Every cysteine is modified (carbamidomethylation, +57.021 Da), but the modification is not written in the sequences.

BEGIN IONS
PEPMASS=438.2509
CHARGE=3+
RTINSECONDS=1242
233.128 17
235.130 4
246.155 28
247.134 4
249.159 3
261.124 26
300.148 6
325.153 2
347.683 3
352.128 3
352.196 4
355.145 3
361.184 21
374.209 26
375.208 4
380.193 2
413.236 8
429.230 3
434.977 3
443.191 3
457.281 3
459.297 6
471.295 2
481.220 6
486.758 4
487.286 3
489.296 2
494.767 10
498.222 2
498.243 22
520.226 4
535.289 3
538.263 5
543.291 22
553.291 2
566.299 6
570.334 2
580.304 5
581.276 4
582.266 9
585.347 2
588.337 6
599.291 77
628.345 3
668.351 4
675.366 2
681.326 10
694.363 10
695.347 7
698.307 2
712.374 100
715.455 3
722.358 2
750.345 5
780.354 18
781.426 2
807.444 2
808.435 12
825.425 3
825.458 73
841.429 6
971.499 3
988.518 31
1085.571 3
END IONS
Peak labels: 246.155 = y2 +AR | 361.184 = y3 +D | 498.243 = y4 +H | 599.291 = y5 +T | 300.148 = y5(2+) | 712.374 = y6 +I | 825.458 = y7 +I | 413.236 = y7(2+) | 988.518 = y8 +Y | 494.767 = y8(2+) | 1085.571 = y9 +P | 543.291 = y9(2+) | 481.220 = y4-NH3 | 581.276 = y5-H2O | 582.266 = y5-NH3 | 694.363 = y6-H2O | 695.347 = y6-NH3 | 347.683 = y6-H2O(2+) | 807.444 = y7-H2O | 808.435 = y7-NH3 | 971.499 = y8-NH3 | 233.128 = int(PY-CO) | 261.124 = int(PY) | 352.196 = int(ITH) | 374.209 = int(PYI) | 588.337 = int(PYIIT)
Peptide call: KVPYIITHDAR
Probability: 30%
Also possible: KVPYILTHDAR (30%); KVPYLLTHDAR (30%)
Leucine and isoleucine cannot be told apart here.

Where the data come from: The sample derives from Adineta vaga. Sample details: material: whole animal soluble protein extract. Cleaved with trypsin. MS instrument: timsTOF Pro.